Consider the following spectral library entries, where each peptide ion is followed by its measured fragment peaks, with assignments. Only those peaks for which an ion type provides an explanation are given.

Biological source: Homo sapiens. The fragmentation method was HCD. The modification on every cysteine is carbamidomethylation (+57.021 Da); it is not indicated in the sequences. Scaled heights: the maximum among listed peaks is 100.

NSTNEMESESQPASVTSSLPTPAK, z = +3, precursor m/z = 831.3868
```
101.071   7 [Q immonium]
102.056   10 [E immonium]
129.103   20 [y1-18]
141.103   19 [PA-28 internal]
147.114   21 [y1]
169.097   24 [PA internal]
199.072   6 [ES-18 internal]
201.123   8 [y2-17]
202.082   9 [b2]
216.099   14 [TN internal]
217.082   8 [ES internal]
238.119   17 [PAS-18 internal]
256.129   16 [PAS internal]
286.103   8 [b3-17]
315.203   54 [y3]
513.305   55 [y5]
529.180   6 [b5-17]
546.213   21 [b5]
619.843   6 [y13-17^2+]
626.386   7 [y6]
628.351   30 [y13^2+]
677.267   6 [b6]
713.415   16 [y7]
789.276   9 [b7-17]
800.459   43 [y8]
806.298   24 [b7]
901.497   93 [y9]
1000.558   24 [y10]
1005.348   8 [b9-17]
1022.361   9 [b9]
1087.603   50 [y11]
1091.402   7 [b10-18]
1158.625   21 [y12]
1219.438   20 [b11-18]
1237.439   29 [b11]
1255.695   100 [y13]
```
Confidence: very high